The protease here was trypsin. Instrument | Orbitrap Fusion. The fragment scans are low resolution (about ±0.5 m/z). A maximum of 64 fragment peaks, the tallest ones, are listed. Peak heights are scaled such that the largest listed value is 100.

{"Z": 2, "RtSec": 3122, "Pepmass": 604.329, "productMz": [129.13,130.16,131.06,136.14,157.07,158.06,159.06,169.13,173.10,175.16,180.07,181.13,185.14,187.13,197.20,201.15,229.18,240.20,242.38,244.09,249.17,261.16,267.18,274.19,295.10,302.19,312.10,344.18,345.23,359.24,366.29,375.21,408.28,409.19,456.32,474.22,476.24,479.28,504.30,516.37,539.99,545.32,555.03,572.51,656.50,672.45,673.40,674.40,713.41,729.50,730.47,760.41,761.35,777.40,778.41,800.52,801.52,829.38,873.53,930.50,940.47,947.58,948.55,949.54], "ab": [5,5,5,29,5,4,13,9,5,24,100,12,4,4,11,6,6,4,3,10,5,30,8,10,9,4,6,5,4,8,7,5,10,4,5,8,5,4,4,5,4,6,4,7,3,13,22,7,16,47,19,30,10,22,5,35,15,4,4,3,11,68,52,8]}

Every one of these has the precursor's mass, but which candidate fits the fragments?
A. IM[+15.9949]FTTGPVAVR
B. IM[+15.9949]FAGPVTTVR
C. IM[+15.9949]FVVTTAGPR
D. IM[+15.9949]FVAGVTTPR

B, namely IM[+15.9949]FAGPVTTVR. Per candidate, the matched b and y ions number 8 for A, 12 for B, 6 for C and 6 for D.

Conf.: 99%
Assigned peaks: 175.16 [y1] | 274.19 [y2] | 375.21 [y3] | 476.24 [y4] | 672.45 [y6] | 729.50 [y7] | 800.52 [y8] | 947.58 [y9] | 261.16 [b2] | 408.28 [b3] | 479.28 [b4] | 157.07 [y1-H2O] | 930.50 [y9-NH3] | 409.19 [b3+i] | 730.47 [y7+i] | 801.52 [y8+i] | 948.55 [y9+i]